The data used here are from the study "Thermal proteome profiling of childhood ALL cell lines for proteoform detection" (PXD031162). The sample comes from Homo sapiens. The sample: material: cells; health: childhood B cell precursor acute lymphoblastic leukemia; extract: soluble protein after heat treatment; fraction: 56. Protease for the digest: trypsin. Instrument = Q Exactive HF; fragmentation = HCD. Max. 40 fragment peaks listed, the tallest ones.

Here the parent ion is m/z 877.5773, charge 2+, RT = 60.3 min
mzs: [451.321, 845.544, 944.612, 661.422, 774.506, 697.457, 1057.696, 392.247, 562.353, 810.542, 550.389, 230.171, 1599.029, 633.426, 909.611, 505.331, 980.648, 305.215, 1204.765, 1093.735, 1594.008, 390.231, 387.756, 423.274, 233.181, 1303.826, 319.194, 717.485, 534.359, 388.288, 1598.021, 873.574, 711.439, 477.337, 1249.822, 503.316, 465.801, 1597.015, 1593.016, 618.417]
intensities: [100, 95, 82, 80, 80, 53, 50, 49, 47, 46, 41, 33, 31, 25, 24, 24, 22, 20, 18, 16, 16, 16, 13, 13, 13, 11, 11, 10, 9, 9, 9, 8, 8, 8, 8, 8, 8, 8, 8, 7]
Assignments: 451.321 = y1, 550.389 = y2, 697.457 = y3, 810.542 = y4, 909.611 = y5, 980.648 = y6, 1093.735 = y7, 1249.822 = y9, 392.247 = b1, 505.331 = b2, 562.353 = b3, 661.422 = b4, 774.506 = b5, 845.544 = b6, 944.612 = b7, 1057.696 = b8, 1204.765 = b9, 1303.826 = b10, 477.337 = a2, 534.359 = a3, 633.426 = a4, 305.215 = whole tag
Candidate sequences:
  (+304.21)-SLGVLAVLFVK(+304.21): very high
Elemental formula: C72[13C]14H146N14[15N]4O19
Monoisotopic mass: 1753.1363 Da
Error: +2.2 ppm
Explained intensity: 80%
Protein match: COP9 signalosome complex subunit 3 (COPS3, Q9UNS2)
Location: 55-65
Organism: Homo sapiens
Measured neutral mass: 1753.140 Da
Peptide ends: one end was not made by the enzyme
Stretches of unproven order: none